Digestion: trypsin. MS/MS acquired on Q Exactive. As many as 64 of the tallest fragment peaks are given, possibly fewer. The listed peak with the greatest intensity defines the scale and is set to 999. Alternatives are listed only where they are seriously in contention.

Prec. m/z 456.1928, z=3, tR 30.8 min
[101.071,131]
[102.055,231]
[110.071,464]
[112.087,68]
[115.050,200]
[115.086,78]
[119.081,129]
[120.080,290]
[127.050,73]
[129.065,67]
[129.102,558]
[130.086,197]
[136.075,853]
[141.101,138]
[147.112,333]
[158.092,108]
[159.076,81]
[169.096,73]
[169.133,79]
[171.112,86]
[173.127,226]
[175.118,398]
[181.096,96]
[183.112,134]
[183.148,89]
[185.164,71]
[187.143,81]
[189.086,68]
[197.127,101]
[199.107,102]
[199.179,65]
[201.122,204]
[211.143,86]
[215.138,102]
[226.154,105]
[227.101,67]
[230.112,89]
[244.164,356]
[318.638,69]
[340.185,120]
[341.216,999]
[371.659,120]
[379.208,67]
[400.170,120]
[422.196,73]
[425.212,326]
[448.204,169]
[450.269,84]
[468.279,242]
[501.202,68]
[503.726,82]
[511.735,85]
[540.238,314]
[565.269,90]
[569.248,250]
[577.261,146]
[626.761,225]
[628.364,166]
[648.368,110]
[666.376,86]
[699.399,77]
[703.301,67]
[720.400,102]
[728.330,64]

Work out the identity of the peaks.
175.118 y1, 425.212 y3, 540.238 y4, 703.301 y5, 511.735 y7++, 569.248 y8++, 626.761 y9++, 115.050 b2, 501.202 b5, 158.092 y1-NH3, 112.087 imm. R-NH3, 136.075 imm. Y

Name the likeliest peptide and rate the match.
GGDDRYYDSYR, probability 99%
Another precursor seems to contribute: KPLEPTASSLPPK/3 at m/z 455.60, with 147.112 y1, 226.154 b2, 244.164 y2, 341.216 y3, 468.279 b4, 628.364 y6, 666.376 b6, 699.399 y7